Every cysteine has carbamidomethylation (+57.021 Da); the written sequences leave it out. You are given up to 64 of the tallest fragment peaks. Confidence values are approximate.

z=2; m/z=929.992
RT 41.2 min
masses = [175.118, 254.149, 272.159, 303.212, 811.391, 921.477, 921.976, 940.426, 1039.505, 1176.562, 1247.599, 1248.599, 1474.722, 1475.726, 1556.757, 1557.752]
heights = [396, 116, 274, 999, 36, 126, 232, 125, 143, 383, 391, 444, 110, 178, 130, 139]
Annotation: y2 (303.212), y10+i (1248.599), y1 (175.118), y10 (1247.599), y9 (1176.562), b3 (272.159), precursor-NH3^2+i (921.976), y12+i (1475.726), y8 (1039.505), b14+i (1557.752), b14 (1556.757), precursor-NH3^2 (921.477), y7 (940.426), b3-H2O (254.149), y12 (1474.722), y6 (811.391)
Best candidate: GITINIAHVEYETDKR (probable)
Modified residues: none
Chemical formula: C81H131N23O27
Share of listed intensity explained: 100%
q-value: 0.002

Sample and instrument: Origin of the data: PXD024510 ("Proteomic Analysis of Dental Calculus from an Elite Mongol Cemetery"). The sample: organism: Homo sapiens; material: dental calculus (archaeological); extract: SP3 protein extraction, trypsin digest. Proteins were digested with trypsin. Measured on Q Exactive.